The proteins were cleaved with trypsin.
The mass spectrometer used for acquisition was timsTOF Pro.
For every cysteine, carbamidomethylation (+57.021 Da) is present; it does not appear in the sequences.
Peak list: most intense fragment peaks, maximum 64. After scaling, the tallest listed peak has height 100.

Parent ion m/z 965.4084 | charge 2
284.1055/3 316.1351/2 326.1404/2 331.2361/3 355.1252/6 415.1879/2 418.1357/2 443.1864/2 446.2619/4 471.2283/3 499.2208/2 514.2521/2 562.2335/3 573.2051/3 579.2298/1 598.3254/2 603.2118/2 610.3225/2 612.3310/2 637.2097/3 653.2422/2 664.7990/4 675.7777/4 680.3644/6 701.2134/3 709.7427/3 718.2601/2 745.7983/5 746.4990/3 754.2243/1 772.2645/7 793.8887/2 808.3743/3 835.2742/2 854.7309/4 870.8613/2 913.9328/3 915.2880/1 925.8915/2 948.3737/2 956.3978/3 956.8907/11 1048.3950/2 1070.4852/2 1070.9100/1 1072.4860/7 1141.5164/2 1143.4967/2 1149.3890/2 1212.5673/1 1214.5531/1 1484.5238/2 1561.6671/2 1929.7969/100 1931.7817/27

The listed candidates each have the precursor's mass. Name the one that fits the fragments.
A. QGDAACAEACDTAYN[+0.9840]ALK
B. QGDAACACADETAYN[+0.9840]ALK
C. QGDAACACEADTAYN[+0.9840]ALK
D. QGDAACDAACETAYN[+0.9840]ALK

Best fit: D

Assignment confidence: 90%
Matched peaks:
331.24 y3+
355.13 b4-NH3+
443.19 b5+
446.26 y4+
603.21 b6+
680.36 y6+
701.21 b7-NH3+
718.26 b7+
772.26 b8-NH3+
956.40 precursor-H2O++
956.89 precursor-NH3++
1070.49 y9+
1141.52 y10+
1149.39 b11+
1212.57 y11+
1484.52 b14+
1929.80 precursor+